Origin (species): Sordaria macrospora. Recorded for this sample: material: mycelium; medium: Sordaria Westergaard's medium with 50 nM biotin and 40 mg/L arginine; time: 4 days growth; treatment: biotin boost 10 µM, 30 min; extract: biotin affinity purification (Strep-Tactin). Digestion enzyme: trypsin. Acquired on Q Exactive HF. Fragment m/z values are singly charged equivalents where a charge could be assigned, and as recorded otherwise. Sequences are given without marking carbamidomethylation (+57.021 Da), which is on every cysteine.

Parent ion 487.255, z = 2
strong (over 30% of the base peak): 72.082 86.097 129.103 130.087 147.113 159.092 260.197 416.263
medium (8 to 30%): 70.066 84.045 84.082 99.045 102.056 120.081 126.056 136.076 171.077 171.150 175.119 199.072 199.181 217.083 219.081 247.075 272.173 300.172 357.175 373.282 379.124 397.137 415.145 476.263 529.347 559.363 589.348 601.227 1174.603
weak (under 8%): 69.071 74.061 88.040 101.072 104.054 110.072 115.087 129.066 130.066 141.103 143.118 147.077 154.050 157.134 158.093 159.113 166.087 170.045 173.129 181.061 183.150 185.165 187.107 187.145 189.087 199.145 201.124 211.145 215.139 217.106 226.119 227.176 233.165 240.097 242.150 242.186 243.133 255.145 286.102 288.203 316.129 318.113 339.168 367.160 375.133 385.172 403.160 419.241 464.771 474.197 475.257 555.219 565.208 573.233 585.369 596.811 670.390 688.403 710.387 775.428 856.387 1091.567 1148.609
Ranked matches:
#1 (-17.03)-QSSEWLLK (99%)
Molecular formula: C45H68N10O14; Matched intensity: 49%; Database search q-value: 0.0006; From protein: Peptide hydrolase (SMACR_01126, A0A8S8ZU21); Residues: 139-146; Taxon: Sordaria macrospora; Precursor neutral mass: 972.495 Da; Order not fixed by the main ion series: Q1-S2
Fragment annotation: {"147.113": "y1", "260.197": "y2", "373.282": "y3", "559.363": "y4", "688.403": "y5", "775.428": "y6", "199.072": "b2", "286.102": "b3", "415.145": "b4", "601.227": "b5", "129.103": "y1-H2O", "130.087": "y1-NH3", "242.186": "y2-H2O", "670.390": "y5-H2O", "181.061": "b2-H2O", "397.137": "b4-H2O", "84.045": "a1", "171.077": "a2", "573.233": "a5", "403.160": "int. SEW", "84.082": "imm K-NH3", "86.097": "imm L/I", "101.072": "imm Q", "102.056": "imm E", "159.092": "imm W"}